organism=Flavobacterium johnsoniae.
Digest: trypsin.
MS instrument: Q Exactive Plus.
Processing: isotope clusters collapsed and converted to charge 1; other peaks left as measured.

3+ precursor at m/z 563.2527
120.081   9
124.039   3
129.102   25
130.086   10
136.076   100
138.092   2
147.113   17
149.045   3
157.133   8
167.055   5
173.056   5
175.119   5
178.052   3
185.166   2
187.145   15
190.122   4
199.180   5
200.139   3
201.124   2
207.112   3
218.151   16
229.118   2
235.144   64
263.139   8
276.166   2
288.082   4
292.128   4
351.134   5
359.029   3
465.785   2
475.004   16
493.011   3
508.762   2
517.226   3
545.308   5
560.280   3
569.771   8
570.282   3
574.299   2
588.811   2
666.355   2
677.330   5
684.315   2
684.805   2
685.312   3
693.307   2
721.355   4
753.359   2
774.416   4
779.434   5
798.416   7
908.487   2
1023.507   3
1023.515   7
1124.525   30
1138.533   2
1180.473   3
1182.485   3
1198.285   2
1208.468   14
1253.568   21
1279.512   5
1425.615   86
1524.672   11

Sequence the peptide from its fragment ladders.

The precursor appears at m/z 563.2527 with charge 3+; its neutral mass is 1686.736 Da.

From a start of water plus a proton (19.018), the y ions read from the C-terminal end:
y1 147.113: +128.095 = K
y2 218.151: +71.038 = A
y ion 666.355: +448.204 = a stretch of undetermined residues
y ion 779.434: +113.079 = L/I
y ion 908.487: +129.053 = E
y ion 1023.507: +115.020 = D
y ion 1138.533: +115.026 = D
y ion 1253.568: +115.035 = D
y ion 1425.615: +172.047 = a gap (could be D + G, in either order)
y ion 1524.672: +99.057 = V
Last y -> MH+ (whole peptide): 163.07 = Y

So far the sequence reads YV<gap 172.047>DDDEL<gap 448.204>AK, with masses in place of the unread parts. Read L as L or I.

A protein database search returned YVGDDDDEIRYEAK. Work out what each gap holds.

The gap of 172.047 is GD, calculated 172.048.
The gap of 448.204 is RYE, calculated 448.207.
Its calculated mass is 1686.737 Da, and the precursor gives 1686.736.

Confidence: 99%
Peak labels:
y(1)-18	129.102
y(1)-17	130.086
imm Y	136.076
y(1)	147.113
internal GD	173.056
y(2)-18	200.139
y(2)-17	201.124
y(2)	218.151
a(2)	235.144
b(2)	263.139
internal GDD	288.082
y(9)^2	569.771
y(5)	666.355
y(11)^2	684.805
y(6)	779.434
y(7)	908.487
y(8)	1023.507
y(9)	1138.533
y(10)	1253.568
y(12)	1425.615
y(13)	1524.672